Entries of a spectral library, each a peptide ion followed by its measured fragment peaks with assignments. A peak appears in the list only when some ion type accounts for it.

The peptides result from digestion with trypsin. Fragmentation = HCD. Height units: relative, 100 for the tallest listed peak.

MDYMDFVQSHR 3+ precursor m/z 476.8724
110.072 / 8 "imm H"
120.081 / 63 "imm F"
136.076 / 82 "imm Y"
158.093 / 9 "y1-NH3"
175.120 / 50 "y1"
219.083 / 25 "a2"
225.099 / 4 "internal SH"
235.109 / 13 "internal DF-CO"
247.075 / 48 "b2"
251.104 / 100 "internal DY-CO"
255.626 / 10 "y4-NH3^2"
263.105 / 10 "internal DF"
267.117 / 31 "internal YM-CO"
279.099 / 30 "internal DY"
295.113 / 6 "internal YM"
295.152 / 7 "y2-NH3"
312.178 / 17 "y2"
313.673 / 5 "y5^2"
387.208 / 8 "y6^2"
394.144 / 10 "internal MDF"
399.212 / 50 "y3"
410.138 / 29 "b3"
444.726 / 6 "y7^2"
509.263 / 14 "y4-H2O"
510.245 / 30 "y8^2"
525.169 / 8 "internal DYMD"
527.270 / 97 "y4"
609.318 / 7 "y5-NH3"
626.338 / 48 "y5"
756.380 / 5 "y6-NH3"
773.408 / 42 "y6"
871.412 / 7 "y7-NH3"
888.435 / 73 "y7"
1019.478 / 32 "y8"
Certainty: very high, 99%

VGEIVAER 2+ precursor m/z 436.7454
129.103 / 99 "a2"
157.098 / 25 "b2"
158.093 / 25 "y1-NH3"
175.120 / 100 "y1"
286.142 / 11 "b3"
304.164 / 14 "y2"
474.269 / 34 "y4"
587.356 / 23 "y5"
716.401 / 13 "y6"
773.416 / 53 "y7"
Certainty: very high, 99%

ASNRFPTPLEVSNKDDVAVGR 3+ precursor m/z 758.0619
175.120 / 33 "y1"
232.141 / 18 "y2"
340.185 / 31 "internal PLE"
402.245 / 23 "y4"
430.237 / 21 "y8^2"
436.226 / 20 "b8^2"
501.318 / 38 "y5"
530.774 / 18 "y10^2"
557.288 / 38 "b10^2"
576.293 / 29 "b5"
580.309 / 20 "y11^2"
656.319 / 91 "b6-NH3"
731.371 / 100 "y7"
746.392 / 21 "a7"
749.900 / 19 "y14^2"
752.389 / 35 "precursor-NH3^3"
774.392 / 83 "b7"
859.465 / 33 "y8"
973.507 / 36 "y9"
984.527 / 30 "b9"
1043.518 / 19 "y10-NH3"
1060.542 / 79 "y10"
1113.574 / 77 "b10"
1159.616 / 29 "y11"
1288.646 / 18 "y12"
Certainty: very high, 99%